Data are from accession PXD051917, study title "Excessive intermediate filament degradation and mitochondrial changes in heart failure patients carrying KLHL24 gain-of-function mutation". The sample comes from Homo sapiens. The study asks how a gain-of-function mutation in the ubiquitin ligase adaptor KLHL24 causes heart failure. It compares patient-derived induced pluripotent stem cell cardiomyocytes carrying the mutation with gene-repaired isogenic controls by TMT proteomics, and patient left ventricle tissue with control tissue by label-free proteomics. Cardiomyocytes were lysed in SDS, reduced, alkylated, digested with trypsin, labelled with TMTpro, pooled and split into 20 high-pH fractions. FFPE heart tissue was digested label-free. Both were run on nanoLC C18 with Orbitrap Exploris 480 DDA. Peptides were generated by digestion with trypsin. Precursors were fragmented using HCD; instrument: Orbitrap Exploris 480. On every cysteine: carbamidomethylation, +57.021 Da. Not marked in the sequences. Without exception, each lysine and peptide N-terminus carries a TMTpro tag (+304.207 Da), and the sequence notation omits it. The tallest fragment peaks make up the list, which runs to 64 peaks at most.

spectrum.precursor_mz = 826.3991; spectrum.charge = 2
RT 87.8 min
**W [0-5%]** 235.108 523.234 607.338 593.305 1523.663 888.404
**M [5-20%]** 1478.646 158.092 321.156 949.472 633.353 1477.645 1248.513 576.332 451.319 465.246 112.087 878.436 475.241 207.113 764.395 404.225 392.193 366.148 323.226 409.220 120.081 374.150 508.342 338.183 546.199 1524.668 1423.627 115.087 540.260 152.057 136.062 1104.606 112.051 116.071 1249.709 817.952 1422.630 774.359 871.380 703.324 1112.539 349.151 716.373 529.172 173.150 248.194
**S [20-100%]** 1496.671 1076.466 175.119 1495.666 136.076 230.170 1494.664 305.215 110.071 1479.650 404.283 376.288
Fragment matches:
- y1 +R, 175.119
- y2 +Y, 338.183
- y3 +A, 409.220
- y4 +M, 540.260
- y5 +Y, 703.324
- y6 +A, 774.359
- y7 +N, 888.404
- y9 +GM, 1076.466
- y11 +GD, 1248.513
- b1 +V, 404.283
- b3 +GD, 576.332
- b4 +G, 633.353
- b5 +M, 764.395
- b6 +N, 878.436
- b7 +A, 949.472
- b8 +Y, 1112.539
- y1-NH3, 158.092
- y2-NH3, 321.156
- y3-NH3, 392.193
- y4-NH3, 523.234
- y7-NH3, 871.380
- a1, 376.288
- int(AY-CO), 207.113
- int(AY), 235.108
- int(NAY), 349.151
- int(AYM), 366.148
- int(GMNA), 374.150
- immonium R-NH3, 112.087
- immonium Y, 136.076
- intact tag, 305.215
Putative peptide: VGDGMNAYMAYR (prob. 99%)
Modified residues: only the fixed ones
Molecular formula: C65[13C]7H111N17[15N]2O21S2
Calculated mass: 1650.7819 Da
Mass error: +1.1 ppm
Cleavages seen: 10 of 11
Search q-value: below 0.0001
From protein: Sorting nexin-2 (SNX2, O60749)
Location: 152-163
Neutral mass: 1650.784 Da
Residues the ladder does not order: G2-D3